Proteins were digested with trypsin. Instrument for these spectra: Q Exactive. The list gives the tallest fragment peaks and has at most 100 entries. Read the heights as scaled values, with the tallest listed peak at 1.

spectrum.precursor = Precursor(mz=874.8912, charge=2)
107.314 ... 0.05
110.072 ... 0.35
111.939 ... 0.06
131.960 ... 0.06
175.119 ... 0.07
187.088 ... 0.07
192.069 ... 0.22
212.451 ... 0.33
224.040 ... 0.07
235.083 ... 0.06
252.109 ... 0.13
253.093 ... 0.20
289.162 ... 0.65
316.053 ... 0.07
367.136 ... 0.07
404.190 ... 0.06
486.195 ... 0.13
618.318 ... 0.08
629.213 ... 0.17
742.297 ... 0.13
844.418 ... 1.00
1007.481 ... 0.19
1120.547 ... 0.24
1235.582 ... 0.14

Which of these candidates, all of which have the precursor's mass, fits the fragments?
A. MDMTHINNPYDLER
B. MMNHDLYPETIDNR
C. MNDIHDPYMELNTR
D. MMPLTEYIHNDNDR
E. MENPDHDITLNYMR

B, sequence MMNHDLYPETIDNR. Totals of matched b and y ions: 1 for A, 10 for B, 1 for C, 2 for D and 1 for E.

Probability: 0.99
Assignments: {"844.418": "y7", "289.162": "y2", "110.072": "H immonium", "1120.547": "y9", "253.093": "internal HD", "1007.481": "y8", "629.213": "b5", "1235.582": "y10", "742.297": "b6", "252.109": "internal NH", "618.318": "y5", "175.119": "y1", "367.136": "internal NHD", "404.190": "y3"}